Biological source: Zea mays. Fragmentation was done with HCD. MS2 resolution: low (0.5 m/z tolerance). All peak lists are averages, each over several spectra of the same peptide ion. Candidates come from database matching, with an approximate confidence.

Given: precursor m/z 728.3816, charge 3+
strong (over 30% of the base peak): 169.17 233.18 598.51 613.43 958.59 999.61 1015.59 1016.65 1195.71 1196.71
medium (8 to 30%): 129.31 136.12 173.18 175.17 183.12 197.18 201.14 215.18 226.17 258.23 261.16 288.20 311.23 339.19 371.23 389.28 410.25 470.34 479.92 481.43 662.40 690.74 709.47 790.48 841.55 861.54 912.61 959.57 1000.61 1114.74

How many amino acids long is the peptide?
Residue count: 23.

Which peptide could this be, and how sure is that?
EAGVAAEVVAATVGPAQSADTLR
Confidence in the match: confident, 99%
Other possibilities: none

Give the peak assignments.
173.18 a2 | 175.17 y1 | 183.12 b2-H2O | 201.14 b2 | 258.23 b3 | 288.20 y2 or y5^2 | 339.19 b4-H2O | 371.23 y3-H2O | 389.28 y3 | 410.25 b5-H2O | 479.92 y9^2 | 613.43 b14^2 | 662.40 y6 | 709.47 b8-H2O | 790.48 y7 | 861.54 y8 | 958.59 y9 | 959.57 y9 isotope | 1015.59 y10 | 1016.65 y10 isotope | 1114.74 y11

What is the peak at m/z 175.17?
The annotation at m/z 175.17 is y1, which stands for the last residue (R), charge 1+.